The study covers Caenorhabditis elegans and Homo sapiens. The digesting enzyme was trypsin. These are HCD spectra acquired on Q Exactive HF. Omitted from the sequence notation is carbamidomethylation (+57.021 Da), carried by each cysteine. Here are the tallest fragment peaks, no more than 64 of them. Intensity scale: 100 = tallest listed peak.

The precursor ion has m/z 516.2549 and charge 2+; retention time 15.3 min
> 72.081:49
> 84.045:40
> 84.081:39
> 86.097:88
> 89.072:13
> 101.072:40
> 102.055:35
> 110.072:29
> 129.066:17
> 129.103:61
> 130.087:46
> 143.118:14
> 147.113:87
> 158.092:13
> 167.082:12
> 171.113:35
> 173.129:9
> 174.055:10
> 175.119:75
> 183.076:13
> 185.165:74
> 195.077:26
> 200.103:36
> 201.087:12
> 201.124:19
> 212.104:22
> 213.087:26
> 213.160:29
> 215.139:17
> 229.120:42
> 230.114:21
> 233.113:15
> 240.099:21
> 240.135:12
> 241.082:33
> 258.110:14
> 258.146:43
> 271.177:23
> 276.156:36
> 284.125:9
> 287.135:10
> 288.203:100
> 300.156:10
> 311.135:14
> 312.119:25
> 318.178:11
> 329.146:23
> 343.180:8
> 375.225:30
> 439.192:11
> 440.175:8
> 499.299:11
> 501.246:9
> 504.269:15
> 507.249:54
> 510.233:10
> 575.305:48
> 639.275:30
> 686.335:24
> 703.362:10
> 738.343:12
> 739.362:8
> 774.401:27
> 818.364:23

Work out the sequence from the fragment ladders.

Converting the precursor at m/z 516.2549 (2+) to neutral mass gives 1030.495 Da.

y series, reading in from the C-terminus, initial value water plus a proton (19.018):
y1 147.113: +128.095 = K
y2 276.156: +129.043 = E
y3 375.225: +99.069 = V
y4 504.269: +129.044 = E
y5 575.305: +71.036 = A
y6 703.362: +128.057 = Q
y7 774.401: +71.039 = A
Remaining mass between the last y ion and MH+: 257.10 = a gap that fits A + W, or C(+57.02) + P, or E + Q (order open)

b ions: N-terminus first, starting mass one proton (1.007):
b2 258.110: +257.103 = a gap that fits A + W, or C(+57.02) + P, or E + Q (order open)
b3 329.146: +71.036 = A

Putting the steps together: [257.103]AQAEVEK. This is not a full sequence.

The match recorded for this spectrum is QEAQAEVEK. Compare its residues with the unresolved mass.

257.103 Da is QE, whose residues add up to 257.101.
Whole peptide: calculated 1030.493 Da, measured 1030.495.

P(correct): 0.99
Annotation:
ion	m/z
imm. V	72.081
imm. E-H2O	84.045
imm. K-NH3	84.081
a(1)+	101.072
imm. E	102.055
y(1)-H2O+	129.103
y(1)-NH3+	130.087
y(1)+	147.113
EA-H2O internal	183.076
AQ internal	200.103
EA internal	201.087
EV-CO internal	201.124
EV internal	229.120
a(2)+	230.114
b(2)-H2O+	240.099
b(2)-NH3+	241.082
b(2)+	258.110
y(2)-H2O+	258.146
y(2)+	276.156
AEV internal	300.156
b(3)-H2O+	311.135
b(3)-NH3+	312.119
b(3)+	329.146
y(6)-H2O++	343.180
y(3)+	375.225
b(4)-H2O+	439.192
b(4)-NH3+	440.175
y(4)+	504.269
p-H2O++	507.249
b(5)-H2O+	510.233
y(5)+	575.305
b(6)-H2O+	639.275
y(6)-NH3+	686.335
y(6)+	703.362
b(7)-H2O+	738.343
y(7)+	774.401